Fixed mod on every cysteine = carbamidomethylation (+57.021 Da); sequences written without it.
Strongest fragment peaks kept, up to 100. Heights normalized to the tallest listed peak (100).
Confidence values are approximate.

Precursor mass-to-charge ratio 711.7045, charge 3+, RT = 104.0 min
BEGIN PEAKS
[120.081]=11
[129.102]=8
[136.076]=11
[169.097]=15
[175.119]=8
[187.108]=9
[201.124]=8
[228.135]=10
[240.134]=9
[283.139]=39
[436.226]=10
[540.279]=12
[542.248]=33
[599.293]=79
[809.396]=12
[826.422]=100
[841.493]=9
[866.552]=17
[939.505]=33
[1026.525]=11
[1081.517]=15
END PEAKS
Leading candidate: VSAPGQPTVEDLLNLYNFR
Conf.: highly likely
Modified residues: none
Calculated monoisotopic mass: 2132.0902 Da
Mass error: +0.7 ppm
From protein: shikimate dehydrogenase (NADP(+)) (LOC543548, O65917)
Location: 246-264
Ion assignments:
immonium F	120.081
immonium Y	136.076
b(2)-H2O	169.097
y(1)	175.119
b(2)	187.108
internal TV	201.124
internal LN	228.135
b(3)-H2O	240.134
internal PGQ	283.139
y(3)	436.226
b(6)	540.279
internal PTVED	542.248
y(4)	599.293
y(6)-NH3	809.396
y(6)	826.422
y(7)	939.505
b(11)	1081.517

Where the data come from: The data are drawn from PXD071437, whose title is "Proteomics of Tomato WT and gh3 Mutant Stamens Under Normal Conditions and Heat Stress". Origin (species): Solanum lycopersicum. Sample details: strain: Micro-Tom; material: stamens from 10 mm floral buds. The protease here was trypsin. Instrument used: Q Exactive.